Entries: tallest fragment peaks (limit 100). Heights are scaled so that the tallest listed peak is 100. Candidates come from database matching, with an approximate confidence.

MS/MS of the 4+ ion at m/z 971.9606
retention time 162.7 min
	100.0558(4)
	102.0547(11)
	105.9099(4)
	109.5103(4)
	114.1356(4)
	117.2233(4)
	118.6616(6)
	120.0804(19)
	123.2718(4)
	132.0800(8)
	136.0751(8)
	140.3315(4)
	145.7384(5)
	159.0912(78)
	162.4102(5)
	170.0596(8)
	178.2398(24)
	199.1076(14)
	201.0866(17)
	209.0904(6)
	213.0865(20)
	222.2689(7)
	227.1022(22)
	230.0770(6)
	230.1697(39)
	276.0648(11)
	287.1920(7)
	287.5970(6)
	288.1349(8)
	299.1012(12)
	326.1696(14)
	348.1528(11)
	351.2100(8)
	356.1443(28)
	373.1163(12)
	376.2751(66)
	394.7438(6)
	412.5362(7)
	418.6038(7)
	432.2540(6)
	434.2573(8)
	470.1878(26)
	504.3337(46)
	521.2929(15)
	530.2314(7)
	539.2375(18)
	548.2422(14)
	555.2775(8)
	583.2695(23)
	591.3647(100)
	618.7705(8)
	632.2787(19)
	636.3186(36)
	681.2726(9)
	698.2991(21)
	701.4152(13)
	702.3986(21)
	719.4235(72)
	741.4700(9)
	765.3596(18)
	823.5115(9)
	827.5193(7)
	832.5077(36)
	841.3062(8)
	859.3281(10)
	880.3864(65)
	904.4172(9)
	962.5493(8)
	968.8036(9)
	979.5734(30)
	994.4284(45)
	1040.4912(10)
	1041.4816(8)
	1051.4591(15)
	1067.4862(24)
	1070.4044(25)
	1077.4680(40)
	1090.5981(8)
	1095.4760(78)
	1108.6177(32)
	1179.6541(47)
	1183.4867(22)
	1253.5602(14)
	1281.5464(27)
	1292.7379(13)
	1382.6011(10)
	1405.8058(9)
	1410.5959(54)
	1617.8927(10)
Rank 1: [+229.1629]-GFSDEDNTWEPEENLDC[+57.0215]PDLIAEFLQSQK[+229.1629] [99%]
Formula: C164[13C]8H256N38[15N]2O60S; Matched intensity: 78%; Measured neutral mass: 3883.813 Da
What each peak is:
y1: 376.2751
y2: 504.3337
y3: 591.3647
y4: 719.4235
y5: 832.5077
y6: 979.5734
y7: 1108.6177
y8: 1179.6541
y9: 1292.7379
y12: 1617.8927
b1: 287.1920
b2: 434.2573
b3: 521.2929
b4: 636.3186
b5: 765.3596
b6: 880.3864
b7: 994.4284
b8: 1095.4760
b9: 1281.5464
b10: 1410.5959
y4-H2O: 701.4152
y4-NH3: 702.3986
y4-H2O 2+: 351.2100
y6-NH3: 962.5493
y7-H2O: 1090.5981
b8-H2O: 1077.4680
a8: 1067.4862
a9: 1253.5602
a10: 1382.6011
EP-CO internal: 199.1076
AE internal: 201.0866
EP-H2O internal: 209.0904
PD internal: 213.0865
EP internal: 227.1022
DN internal: 230.0770
DC[+57.0215] internal: 276.0648
TW internal: 288.1349
PDL internal: 326.1696
AEF internal: 348.1528
EPE internal: 356.1443
DC[+57.0215]P internal: 373.1163
PEEN internal: 470.1878
PEENL internal: 583.2695
PEENLD internal: 698.2991
imm(E): 102.0547
imm(F): 120.0804
imm(W): 159.0912
tag ion: 230.1697

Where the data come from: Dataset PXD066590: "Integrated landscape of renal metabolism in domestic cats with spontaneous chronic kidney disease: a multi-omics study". Species: Felis catus. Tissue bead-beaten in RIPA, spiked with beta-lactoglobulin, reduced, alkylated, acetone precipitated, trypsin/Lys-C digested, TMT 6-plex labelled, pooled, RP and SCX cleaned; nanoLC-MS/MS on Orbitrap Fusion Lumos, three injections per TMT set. Sample details: material: kidney cortex. The digesting enzyme was trypsin. For these measurements the instrument was Orbitrap Fusion Lumos.